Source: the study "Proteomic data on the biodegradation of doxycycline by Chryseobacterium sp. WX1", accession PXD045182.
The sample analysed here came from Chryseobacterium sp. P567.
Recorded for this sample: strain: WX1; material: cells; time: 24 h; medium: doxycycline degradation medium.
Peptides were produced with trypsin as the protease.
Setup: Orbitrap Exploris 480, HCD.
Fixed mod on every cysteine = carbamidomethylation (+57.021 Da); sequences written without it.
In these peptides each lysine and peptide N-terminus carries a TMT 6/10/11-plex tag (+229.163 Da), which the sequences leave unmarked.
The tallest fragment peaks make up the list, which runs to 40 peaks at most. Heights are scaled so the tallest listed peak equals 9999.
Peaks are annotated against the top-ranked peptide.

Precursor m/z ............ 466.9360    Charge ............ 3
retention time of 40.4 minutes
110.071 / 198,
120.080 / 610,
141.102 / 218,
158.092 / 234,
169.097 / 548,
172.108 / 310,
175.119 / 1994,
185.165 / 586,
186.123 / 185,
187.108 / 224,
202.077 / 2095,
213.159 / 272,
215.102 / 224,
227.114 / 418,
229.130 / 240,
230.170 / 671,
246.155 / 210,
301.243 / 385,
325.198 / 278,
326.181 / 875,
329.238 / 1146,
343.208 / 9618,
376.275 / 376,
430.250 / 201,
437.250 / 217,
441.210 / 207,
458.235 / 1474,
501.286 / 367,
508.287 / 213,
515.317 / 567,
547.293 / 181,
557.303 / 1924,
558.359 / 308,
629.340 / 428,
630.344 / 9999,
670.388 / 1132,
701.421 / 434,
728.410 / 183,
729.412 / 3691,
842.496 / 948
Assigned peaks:
- 630.344: b3
- 343.208: y3
- 729.412: b4
- 175.119: y1
- 557.303: y5
- 458.235: y4
- 329.238: b1
- 670.388: y6
- 842.496: b5
- 326.181: y3-NH3
- 230.170: intact tag
- 185.165: int VL-CO
- 515.317: b2
- 169.097: int PA
- 701.421: a4
- 301.243: a1
- 172.108: y3²⁺
- 325.198: y3-H2O
- 213.159: int VL
- 229.130: y2-NH3
- 158.092: y1-NH3
- 215.102: int DV
- 187.108: int DV-CO
- 141.102: int PA-CO
- 246.155: y2
- 441.210: y4-NH3
ID: VWDVLVDPAR - 99%
Molecular formula: C62[13C]4H104N15[15N]O17
Theoretical neutral mass: 1397.7870 Da
Mass error: -0.6 ppm
Bond coverage: 9 of 9
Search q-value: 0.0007
Precursor neutral mass: 1397.786 Da
Residues whose order the peaks leave open: none